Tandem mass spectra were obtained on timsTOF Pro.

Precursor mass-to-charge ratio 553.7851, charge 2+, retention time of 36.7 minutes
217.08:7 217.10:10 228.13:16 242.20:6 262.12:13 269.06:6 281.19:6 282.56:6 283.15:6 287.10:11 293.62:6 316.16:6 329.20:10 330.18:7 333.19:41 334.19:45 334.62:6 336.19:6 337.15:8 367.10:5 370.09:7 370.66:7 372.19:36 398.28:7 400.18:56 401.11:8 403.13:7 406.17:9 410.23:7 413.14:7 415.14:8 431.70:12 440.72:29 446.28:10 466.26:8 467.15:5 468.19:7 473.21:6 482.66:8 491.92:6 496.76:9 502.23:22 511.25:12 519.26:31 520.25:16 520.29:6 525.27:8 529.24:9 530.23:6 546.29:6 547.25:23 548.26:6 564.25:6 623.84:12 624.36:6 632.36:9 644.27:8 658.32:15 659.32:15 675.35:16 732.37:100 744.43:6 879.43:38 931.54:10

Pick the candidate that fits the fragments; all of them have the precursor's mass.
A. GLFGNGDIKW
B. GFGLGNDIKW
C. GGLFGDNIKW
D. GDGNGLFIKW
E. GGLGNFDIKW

Choice C, GGLFGDNIKW. Count the b and y ions that match: 4 for A, 6 for B, 9 for C, 3 for D and 6 for E.

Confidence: almost certain
Fragment ions: 732.37 = y6, 400.18 = int GDNI, 333.19 = y2, 879.43 = y7, 519.26 = a6, 547.25 = b6, 675.35 = y5, 228.13 = b3, 658.32 = y5-NH3, 431.70 = y7-NH3^2, 287.10 = int GDN, 446.28 = y3, 529.24 = b6-H2O, 496.76 = y8^2, 525.27 = y9^2, 644.27 = b7-NH3